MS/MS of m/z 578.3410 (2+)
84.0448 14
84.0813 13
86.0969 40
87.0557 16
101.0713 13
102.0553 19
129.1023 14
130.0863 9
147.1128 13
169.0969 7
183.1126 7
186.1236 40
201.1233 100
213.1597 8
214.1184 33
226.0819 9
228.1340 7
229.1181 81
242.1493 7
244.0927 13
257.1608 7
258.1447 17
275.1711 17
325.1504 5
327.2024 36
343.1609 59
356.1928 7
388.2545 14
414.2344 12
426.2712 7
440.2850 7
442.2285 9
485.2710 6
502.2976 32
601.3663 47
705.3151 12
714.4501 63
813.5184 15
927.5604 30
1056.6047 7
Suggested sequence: VENVIVNLQK
Match probability: 99%
Modifications: none
Formula: C51H90N14O16
Monoisotopic mass: 1154.6659 Da
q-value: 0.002
From protein: Prepilin-type N-terminal cleavage/methylation domain-containing protein (Cthe_1104, A3DEF7)
Taxon: Acetivibrio thermocellus
Cleavage: one end was not made by the enzyme
Residues the ladder does not order: none
Labelled peaks: 201.1233 is a2, 229.1181 is b2, 714.4501 is y6, 343.1609 is b3, 601.3663 is y5, 186.1236 is int(NV-CO), 86.0969 is imm L/I, 327.2024 is int(NVI), 214.1184 is int(NV), 502.2976 is y4, 927.5604 is y8, 102.0553 is imm E, 275.1711 is y2, 258.1447 is y2-NH3, 87.0557 is imm N, 813.5184 is y7, 84.0448 is imm E-H2O, 388.2545 is y3, 129.1023 is y1-H2O, 244.0927 is int(EN), 84.0813 is imm K-NH3, 101.0713 is imm Q, 147.1128 is y1, 414.2344 is a4, 130.0863 is y1-NH3, 226.0819 is int(EN-H2O), 442.2285 is b4, 213.1597 is int(VI), 228.1340 is int(NL), 242.1493 is int(LQ), 426.2712 is int(NVIV), 1056.6047 is y9, 257.1608 is y2-H2O, 440.2850 is int(IVNL), 356.1928 is int(NLQ), 485.2710 is y4-NH3, 325.1504 is b3-H2O

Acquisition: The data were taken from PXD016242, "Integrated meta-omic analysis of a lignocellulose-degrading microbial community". Sample details: organism: SEM1b microbial consortium (Ruminiclostridium thermocellum, Coprothermobacter proteolyticus, Methanothermobacter thermautotrophicus and others); material: cells from culture; medium: spruce cellulose medium; time: 13 h. Protease: trypsin. Instrument = Q Exactive; fragmentation = HCD.